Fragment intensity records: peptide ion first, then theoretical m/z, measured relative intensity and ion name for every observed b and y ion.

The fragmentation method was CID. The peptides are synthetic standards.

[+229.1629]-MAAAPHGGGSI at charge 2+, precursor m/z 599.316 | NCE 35
219.134,3% (y2)
276.155,2% (y3)
333.177,2% (y4)
361.211,7% (b1)
383.696,2% (y9^2)
390.198,26% (y5)
404.720,51% (b6^2)
419.214,4% (y10^2)
432.248,8% (b2)
433.231,50% (b7^2)
461.742,43% (b8^2)
490.253,54% (b9^2)
503.285,21% (b3)
527.257,12% (y6)
533.769,80% (b10^2)
574.322,100% (b4)
624.310,35% (y7)
671.375,13% (b5)
695.347,6% (y8)
766.384,3% (y9)
808.434,53% (b6)
837.421,6% (y10)
865.455,3% (b7)
922.477,1% (b8)

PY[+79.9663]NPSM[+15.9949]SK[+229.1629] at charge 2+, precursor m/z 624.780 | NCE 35
341.090,34% (b2)
376.276,12% (y1)
397.718,8% (y5^2)
455.133,100% (b3)
463.308,26% (y2)
552.185,3% (b4)
576.254,11% (y7^2)
610.343,14% (y3)
639.217,5% (b5)
697.375,9% (y4)
786.253,8% (b6)
794.428,93% (y5)
873.285,3% (b7)
908.471,40% (y6)
1151.500,2% (y7)

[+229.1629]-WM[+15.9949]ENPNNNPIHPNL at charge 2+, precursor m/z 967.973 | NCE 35
343.198,8% (y3)
416.250,2% (b1)
480.257,6% (y4)
690.393,14% (y6)
692.328,10% (b3)
796.878,100% (b11^2)
804.436,4% (y7)
806.370,24% (b4)
845.404,4% (b12^2)
902.425,22% (b13^2)
903.423,10% (b5)
918.479,6% (y8)
1017.466,4% (b6)
1129.575,10% (y10)
1131.509,10% (b7)
1243.618,6% (y11)
1245.552,38% (b8)
1455.689,50% (b10)
1592.748,12% (b11)

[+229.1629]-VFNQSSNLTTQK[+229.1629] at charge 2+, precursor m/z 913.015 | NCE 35
329.239,55% (b1)
376.276,59% (y1)
476.307,37% (b2)
504.334,43% (y2)
590.350,53% (b3)
605.382,73% (y3)
675.365,1% (y10^2)
706.430,100% (y4)
718.409,65% (b4)
748.899,2% (y11^2)
805.441,41% (b5)
819.514,46% (y5)
892.473,25% (b6)
933.557,40% (y6)
1006.516,59% (b7)
1020.589,61% (y7)
1107.621,99% (y8)
1119.600,66% (b8)
1220.647,47% (b9)
1235.679,35% (y9)
1321.695,17% (b10)
1349.722,51% (y10)
1449.754,30% (b11)
1496.791,96% (y11)

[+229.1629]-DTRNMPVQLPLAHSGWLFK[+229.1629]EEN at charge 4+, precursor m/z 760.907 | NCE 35
301.677,5% (b3^2)
345.197,13% (b1)
358.698,1% (b4^2)
424.218,1% (b5^2)
472.745,1% (b6^2)
504.782,1% (y6^2)
522.279,3% (b7^2)
553.961,15% (y12^3)
568.314,26% (b13^3)
586.308,14% (b8^2)
597.821,47% (y7^2)
602.346,19% (b3)
616.331,22% (b15^3)
626.332,1% (y8^2)
642.850,13% (b9^2)
666.693,3% (y15^3)
669.848,99% (y9^2)
678.358,74% (b16^3)
691.377,28% (b10^2)
699.716,4% (y16^3)
716.389,100% (b4)
738.378,5% (y10^2)
748.404,27% (y4)
765.075,14% (b18^3)
773.896,3% (y11^2)
783.437,51% (b12^2)
813.761,3% (y19^3)
830.438,5% (y12^2)
847.429,3% (b5)
851.967,29% (b13^2)
865.795,3% (y20^3)
878.965,15% (y13^2)
884.161,10% (b19^3)
895.472,49% (y5)
899.478,17% (y21^3)
923.993,5% (b15^2)
927.175,5% (b20^3)
935.507,3% (y14^2)
944.482,1% (b6)
970.190,12% (b21^3)
1008.556,24% (y6)
1017.033,3% (b16^2)
1043.551,1% (b7)
1073.575,3% (b17^2)
1097.597,3% (y17^2)
1194.636,5% (y7)
1251.657,9% (y8)
1284.693,3% (b9)
1338.689,8% (y9)
1348.713,1% (y21^2)

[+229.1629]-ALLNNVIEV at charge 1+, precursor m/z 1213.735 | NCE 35
414.291,9% (b2)
527.375,15% (b3)
641.418,17% (b4)
755.461,55% (b5)
854.530,100% (b6)
913.535,1% (y8)
967.614,88% (b7)
1096.656,95% (b8)